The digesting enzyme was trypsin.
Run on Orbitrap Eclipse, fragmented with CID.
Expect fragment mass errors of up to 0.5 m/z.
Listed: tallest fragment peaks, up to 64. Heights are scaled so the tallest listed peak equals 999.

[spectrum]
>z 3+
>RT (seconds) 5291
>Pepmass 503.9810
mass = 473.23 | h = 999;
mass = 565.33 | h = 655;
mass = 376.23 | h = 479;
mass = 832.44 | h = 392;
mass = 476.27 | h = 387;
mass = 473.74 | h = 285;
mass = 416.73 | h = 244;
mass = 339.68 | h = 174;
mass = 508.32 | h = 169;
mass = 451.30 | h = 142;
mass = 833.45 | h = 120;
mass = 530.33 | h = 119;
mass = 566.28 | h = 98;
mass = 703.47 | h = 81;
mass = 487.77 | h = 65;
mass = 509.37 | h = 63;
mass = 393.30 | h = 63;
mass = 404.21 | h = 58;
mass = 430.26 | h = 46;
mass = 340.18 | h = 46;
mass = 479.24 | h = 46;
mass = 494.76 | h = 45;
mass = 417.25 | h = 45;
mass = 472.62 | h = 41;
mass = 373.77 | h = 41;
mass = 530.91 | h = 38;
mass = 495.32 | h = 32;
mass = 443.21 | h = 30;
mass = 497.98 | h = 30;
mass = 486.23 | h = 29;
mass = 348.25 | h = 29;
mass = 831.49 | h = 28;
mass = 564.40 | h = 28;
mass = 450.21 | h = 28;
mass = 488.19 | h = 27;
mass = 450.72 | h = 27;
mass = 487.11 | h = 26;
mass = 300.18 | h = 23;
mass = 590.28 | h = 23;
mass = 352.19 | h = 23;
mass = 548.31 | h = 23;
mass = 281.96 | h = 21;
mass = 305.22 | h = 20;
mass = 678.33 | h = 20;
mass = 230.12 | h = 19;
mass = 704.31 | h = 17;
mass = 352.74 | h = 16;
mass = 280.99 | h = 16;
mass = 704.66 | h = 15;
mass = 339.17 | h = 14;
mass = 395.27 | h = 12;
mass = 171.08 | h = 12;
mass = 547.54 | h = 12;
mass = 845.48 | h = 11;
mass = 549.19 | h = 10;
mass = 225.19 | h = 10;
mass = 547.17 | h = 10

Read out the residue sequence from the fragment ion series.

The 3+ precursor ion, m/z 503.9810, has neutral mass 1508.921 Da.

y-ion series, C-terminus onward, starting at 19.018 (water plus a proton):
y1 451.30: +432.28 = K(+304.21)
y2 508.32: +57.02 = G
y3 565.33: +57.01 = G
From the last y ion to the intact peptide (MH+): 944.60 = residues left unassigned

b fragments, read from the N-terminus, starting with one proton (1.007):
b2 590.28: +589.27 = a gap consistent with E + R, or V + W, after taking off the terminal +304.21
b3 703.47: +113.19 = L/I
b4 832.44: +128.97 = E

Between the cleavages of b 832.44 and y 565.33, by the precursor mass: 113.17 = L/I

Sequence with mass gaps: [gap 589.27]LELGGK[TMTpro]. Each L may be isoleucine.

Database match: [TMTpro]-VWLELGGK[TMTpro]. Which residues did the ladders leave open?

[TMTpro]-VW weighs 589.355, for the gap of 589.27.
The peptide's calculated mass is 1508.921 Da.

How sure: almost certain, 99%
Marked peaks: 339.68 (y4++); 376.23 (a1); 416.73 (b4++); 451.30 (y1); 473.23 (b5++); 508.32 (y2); 509.37 (y2 isotope); 530.33 (b7++); 548.31 (y3-NH3); 549.19 (y3-NH3 isotope); 565.33 (y3); 566.28 (y3 isotope); 590.28 (b2); 703.47 (b3); 704.31 (b3 isotope); 832.44 (b4); 833.45 (b4 isotope)